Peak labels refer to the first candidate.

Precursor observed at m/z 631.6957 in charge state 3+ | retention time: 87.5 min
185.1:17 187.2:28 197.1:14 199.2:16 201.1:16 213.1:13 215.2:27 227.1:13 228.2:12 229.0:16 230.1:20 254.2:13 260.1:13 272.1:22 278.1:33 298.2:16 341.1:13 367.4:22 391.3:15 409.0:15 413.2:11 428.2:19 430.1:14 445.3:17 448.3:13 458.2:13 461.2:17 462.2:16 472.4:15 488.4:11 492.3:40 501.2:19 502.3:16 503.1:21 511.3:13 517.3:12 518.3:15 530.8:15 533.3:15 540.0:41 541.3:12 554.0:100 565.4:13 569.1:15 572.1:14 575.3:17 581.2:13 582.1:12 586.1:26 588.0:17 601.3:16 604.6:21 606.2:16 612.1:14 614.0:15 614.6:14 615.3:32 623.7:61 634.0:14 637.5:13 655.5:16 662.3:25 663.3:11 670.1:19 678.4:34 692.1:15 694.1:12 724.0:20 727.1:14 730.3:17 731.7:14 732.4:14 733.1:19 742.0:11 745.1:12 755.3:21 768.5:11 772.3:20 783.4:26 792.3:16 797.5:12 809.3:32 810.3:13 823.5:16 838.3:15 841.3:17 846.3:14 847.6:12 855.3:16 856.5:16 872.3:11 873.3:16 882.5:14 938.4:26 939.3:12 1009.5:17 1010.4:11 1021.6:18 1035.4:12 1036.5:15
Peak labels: 260.1 = y2 +LK, 458.2 = b5, 530.8 = b10^2, 623.7 = b12^2 +GK, 732.4 = b14^2 +AF, 187.2 = b2 or y3^2
Peptide matches:
1. SVALSNRFQGGKAFGLLK, 0.85
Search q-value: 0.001

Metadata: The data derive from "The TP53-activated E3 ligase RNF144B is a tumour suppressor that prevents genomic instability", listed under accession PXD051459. Sample: Mus musculus. Experimental condition: material: oncogene-expressing (E1A, HRas G12V) mouse embryonic fibroblasts; genotype: Rnf144b knockdown (shRNA); medium: DMEM with 10% FBS. Protein cleavage by trypsin. The instrument was Orbitrap Eclipse, and the fragmentation method was HCD. MS2 resolution: low (0.5 m/z tolerance).